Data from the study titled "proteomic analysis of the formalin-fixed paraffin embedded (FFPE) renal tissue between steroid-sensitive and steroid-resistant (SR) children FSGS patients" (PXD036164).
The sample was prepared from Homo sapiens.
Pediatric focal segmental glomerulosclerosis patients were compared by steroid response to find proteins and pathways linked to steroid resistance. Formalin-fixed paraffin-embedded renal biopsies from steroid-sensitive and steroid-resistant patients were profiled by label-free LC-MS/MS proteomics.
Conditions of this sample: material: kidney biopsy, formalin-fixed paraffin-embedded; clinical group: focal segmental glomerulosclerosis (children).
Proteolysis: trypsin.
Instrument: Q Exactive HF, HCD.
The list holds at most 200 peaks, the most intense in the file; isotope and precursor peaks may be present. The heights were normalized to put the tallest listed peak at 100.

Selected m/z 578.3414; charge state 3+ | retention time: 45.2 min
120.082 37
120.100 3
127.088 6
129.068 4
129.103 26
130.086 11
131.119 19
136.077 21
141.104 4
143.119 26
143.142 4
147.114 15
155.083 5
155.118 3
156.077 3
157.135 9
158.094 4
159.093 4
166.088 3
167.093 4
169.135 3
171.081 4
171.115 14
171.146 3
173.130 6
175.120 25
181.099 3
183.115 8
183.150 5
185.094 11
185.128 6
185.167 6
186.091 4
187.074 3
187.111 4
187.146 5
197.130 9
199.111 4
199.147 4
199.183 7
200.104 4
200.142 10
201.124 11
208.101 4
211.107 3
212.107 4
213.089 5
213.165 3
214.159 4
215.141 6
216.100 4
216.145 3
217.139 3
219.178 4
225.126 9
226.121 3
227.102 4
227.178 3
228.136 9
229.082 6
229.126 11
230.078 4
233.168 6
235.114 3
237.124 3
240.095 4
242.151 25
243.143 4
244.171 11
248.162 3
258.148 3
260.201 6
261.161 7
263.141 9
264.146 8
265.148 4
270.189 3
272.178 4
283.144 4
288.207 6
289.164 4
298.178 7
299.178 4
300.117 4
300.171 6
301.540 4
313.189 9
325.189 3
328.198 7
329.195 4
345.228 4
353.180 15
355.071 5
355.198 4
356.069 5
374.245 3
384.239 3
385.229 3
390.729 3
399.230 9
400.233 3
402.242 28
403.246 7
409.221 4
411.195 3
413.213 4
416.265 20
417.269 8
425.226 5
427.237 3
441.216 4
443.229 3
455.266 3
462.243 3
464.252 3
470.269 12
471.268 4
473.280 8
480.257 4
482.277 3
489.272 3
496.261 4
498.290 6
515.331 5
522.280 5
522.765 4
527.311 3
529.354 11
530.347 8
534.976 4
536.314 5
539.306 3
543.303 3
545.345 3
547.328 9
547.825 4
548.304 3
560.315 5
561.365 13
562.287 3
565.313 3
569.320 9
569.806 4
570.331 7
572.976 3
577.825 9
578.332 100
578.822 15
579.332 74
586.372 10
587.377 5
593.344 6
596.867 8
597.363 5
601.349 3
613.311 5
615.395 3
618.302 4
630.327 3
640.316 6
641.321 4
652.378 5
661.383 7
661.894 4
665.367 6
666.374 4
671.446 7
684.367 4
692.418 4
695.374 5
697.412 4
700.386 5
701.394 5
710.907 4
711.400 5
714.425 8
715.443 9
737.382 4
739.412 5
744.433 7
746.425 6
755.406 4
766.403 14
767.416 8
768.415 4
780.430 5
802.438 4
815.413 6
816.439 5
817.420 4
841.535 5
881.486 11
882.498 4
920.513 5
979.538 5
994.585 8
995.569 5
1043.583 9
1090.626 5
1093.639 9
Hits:
  LQAVEVVITH[Carbamidomethyl]LAPGTK: 0.75
Measured neutral mass: 1732.002 Da
Ion assignments: [(129.103, "y1-H2O+"), (130.086, "y1-NH3+"), (147.114, "y1+"), (214.159, "a2+"), (225.126, "b2-NH3+"), (226.121, "int. APG"), (228.136, "y5-H2O++"), (242.151, "b2+"), (248.162, "y2+"), (313.189, "b3+"), (390.729, "y7++"), (402.242, "y4+"), (403.246, "y4+ 13C"), (409.221, "int. ITH[Carbamidomethyl]"), (455.266, "y5-H2O+"), (473.280, "y5+"), (480.257, "int. TH[Carbamidomethyl]LA"), (489.272, "y9-NH3++"), (547.328, "y10++"), (547.825, "y10++ 13C"), (569.320, "y6-NH3+"), (596.867, "y11++"), (652.378, "y12-H2O++"), (661.383, "y12++"), (710.907, "y13++"), (746.425, "y14++"), (780.430, "y7+"), (881.486, "y8+"), (994.585, "y9+"), (1093.639, "y10+")]